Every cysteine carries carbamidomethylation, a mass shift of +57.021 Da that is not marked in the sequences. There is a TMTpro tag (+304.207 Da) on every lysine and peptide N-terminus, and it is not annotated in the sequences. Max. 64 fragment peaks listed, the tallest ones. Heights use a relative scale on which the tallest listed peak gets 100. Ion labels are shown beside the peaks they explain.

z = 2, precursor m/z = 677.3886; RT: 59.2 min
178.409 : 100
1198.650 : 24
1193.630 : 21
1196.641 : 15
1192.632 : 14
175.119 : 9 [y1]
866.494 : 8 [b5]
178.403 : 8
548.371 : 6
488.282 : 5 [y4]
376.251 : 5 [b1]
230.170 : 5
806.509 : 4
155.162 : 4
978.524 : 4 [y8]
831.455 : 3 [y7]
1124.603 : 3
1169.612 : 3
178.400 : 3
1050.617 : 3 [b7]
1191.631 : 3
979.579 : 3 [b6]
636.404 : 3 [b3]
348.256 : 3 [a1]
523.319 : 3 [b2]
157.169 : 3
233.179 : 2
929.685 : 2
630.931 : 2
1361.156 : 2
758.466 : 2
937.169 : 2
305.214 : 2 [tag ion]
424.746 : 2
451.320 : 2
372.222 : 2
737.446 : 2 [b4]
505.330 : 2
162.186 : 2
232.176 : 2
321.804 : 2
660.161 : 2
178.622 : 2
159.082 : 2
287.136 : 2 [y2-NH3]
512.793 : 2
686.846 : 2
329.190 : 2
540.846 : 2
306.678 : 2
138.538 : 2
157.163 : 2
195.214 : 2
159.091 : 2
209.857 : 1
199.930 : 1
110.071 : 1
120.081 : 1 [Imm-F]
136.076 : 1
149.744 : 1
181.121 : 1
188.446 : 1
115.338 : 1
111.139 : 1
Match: AFLTELAER (very strong)
Modified residues: only the fixed ones
Monoisotopic mass: 1352.7625 Da
Mass error: +0.1 ppm
Matched intensity: 17%
Protein's organism: Homo sapiens
Neutral mass: 1352.763 Da
Stretches of unproven order: none

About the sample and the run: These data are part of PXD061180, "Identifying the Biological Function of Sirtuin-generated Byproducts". The sample comes from Homo sapiens. Conditions of this sample: strain: HCT116; material: cell lysate; extract: soluble fraction after 48-58 °C heat gradient; multiplexed treatments: water control, O-acetyl-ADP-ribose, ADP-ribose, nicotinamide, NAD, AMP (1 mM each). Protein digestion was performed with trypsin. Data were collected with HCD fragmentation on Orbitrap Fusion Lumos.